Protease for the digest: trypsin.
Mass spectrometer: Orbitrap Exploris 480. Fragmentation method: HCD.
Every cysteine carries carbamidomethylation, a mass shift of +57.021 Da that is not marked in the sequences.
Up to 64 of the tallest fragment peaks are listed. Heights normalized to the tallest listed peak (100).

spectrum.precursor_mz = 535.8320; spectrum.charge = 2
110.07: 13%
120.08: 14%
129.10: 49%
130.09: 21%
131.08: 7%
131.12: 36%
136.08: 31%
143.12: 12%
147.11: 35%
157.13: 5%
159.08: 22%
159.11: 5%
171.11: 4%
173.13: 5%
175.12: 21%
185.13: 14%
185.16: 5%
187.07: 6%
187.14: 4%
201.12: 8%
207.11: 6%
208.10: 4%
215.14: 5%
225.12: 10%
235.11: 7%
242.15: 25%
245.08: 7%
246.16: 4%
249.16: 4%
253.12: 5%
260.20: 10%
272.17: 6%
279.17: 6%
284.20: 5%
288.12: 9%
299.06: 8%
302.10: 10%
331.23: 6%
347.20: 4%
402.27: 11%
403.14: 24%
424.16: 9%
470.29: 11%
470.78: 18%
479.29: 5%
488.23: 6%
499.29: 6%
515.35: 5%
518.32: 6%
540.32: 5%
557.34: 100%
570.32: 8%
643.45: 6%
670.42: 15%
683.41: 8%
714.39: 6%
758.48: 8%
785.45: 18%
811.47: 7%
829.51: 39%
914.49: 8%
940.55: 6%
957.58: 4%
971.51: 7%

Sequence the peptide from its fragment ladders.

Neutral mass 1069.649 Da (precursor m/z 535.8320, 2+).

y series read C-terminus first; origin at water plus a proton (19.018):
y1 147.11: +128.09 = K
y2 260.20: +113.09 = L/I
y3 331.23: +71.03 = A
y4 402.27: +71.04 = A
y5 515.35: +113.08 = L/I
y6 643.45: +128.10 = K
y7 758.48: +115.03 = D
y8 829.51: +71.03 = A
End of the y ladder to MH+: 241.15 = a gap that may be L/I + Q (this step gives no order)

b series | from N-terminus | start H+ (1.007):
b2 242.15: +241.14 = a gap that may be L/I + Q (this step gives no order)
b 811.47: +569.32 = unidentified residues
(MH+ - H2O) less the final b ion: 241.18 = a gap that may be K + L/I (this step gives no order)

That gives [241.14 Da]ADKLAALK; these steps do not settle the rest. L = Leu or Ile.

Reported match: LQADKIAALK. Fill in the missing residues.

LQ accounts for the 241.14 gap (calc. 241.143).
Peptide mass: 1069.650 Da (calculated).

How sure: 99%
Identified fragments: 147.11: y_1, 260.20: y_2, 331.23: y_3, 402.27: y_4, 515.35: y_5, 643.45: y_6, 758.48: y_7, 829.51: y_8, 479.29: y_9 2+, 242.15: b_2, 811.47: b_8, 129.10: y_1-H2O, 130.09: y_1-NH3, 940.55: y_9-NH3, 470.29: y_9-H2O 2+, 470.78: y_9-NH3 2+, 225.12: b_2-NH3
Likely interfering peptide: TGEDIPITAR, 2+, precursor 536.79. Ions: 159.08: b_2, 175.12: y_1, 246.16: y_2, 288.12: b_3, 347.20: y_3, 403.14: b_4, 557.34: y_5, 670.42: y_6, 785.45: y_7, 914.49: y_8, 971.51: y_9